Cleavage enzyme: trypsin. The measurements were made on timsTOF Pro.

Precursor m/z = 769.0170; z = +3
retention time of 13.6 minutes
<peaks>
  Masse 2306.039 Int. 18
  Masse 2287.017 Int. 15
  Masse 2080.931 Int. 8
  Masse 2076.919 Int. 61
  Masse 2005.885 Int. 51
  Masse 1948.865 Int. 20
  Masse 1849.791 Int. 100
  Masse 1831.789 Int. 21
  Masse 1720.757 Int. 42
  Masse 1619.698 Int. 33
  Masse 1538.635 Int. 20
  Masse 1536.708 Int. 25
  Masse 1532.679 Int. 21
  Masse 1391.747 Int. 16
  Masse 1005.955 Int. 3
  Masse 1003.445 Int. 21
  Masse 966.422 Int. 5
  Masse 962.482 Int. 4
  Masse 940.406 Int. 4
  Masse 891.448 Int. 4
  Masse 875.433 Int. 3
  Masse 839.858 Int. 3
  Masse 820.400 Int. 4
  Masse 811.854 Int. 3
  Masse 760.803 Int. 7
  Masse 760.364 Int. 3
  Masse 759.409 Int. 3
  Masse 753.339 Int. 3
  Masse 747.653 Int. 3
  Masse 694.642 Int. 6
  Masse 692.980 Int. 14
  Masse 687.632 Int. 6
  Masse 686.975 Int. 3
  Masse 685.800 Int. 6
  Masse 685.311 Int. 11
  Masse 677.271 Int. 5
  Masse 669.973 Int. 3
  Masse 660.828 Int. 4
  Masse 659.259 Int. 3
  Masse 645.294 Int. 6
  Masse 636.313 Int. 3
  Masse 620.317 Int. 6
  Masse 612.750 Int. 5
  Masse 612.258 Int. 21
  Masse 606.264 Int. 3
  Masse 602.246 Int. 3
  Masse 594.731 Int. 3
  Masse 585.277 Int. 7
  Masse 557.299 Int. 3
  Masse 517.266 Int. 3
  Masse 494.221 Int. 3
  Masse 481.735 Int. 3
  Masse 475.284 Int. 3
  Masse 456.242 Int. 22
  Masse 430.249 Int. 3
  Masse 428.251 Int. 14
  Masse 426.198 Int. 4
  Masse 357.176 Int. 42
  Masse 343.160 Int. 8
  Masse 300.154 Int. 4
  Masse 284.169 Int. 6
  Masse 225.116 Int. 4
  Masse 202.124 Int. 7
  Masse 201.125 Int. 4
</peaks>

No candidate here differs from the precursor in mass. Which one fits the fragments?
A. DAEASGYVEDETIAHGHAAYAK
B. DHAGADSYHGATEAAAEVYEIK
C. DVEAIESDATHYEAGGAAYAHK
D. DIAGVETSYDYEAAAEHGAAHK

The answer is D, DIAGVETSYDYEAAAEHGAAHK. Matched ions (b and y): 0 for A, 0 for B, 1 for C and 20 for D.

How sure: secure
Assigned peaks:
y2	284.169
y6	620.317
y8	820.400
y9	891.448
y10	962.482
y10++	481.735
y13++	685.311
y14	1532.679
y15	1619.698
y16	1720.757
y17	1849.791
y18	1948.865
y19	2005.885
y19++	1003.445
y20	2076.919
y20+++	692.980
b3	300.154
b4	357.176
b5	456.242
b6	585.277
b18++	940.406
y17-H2O	1831.789
y18-NH3++	966.422
b15-H2O	1538.635
a2	201.125
a5	428.251
internal-EAAA	343.160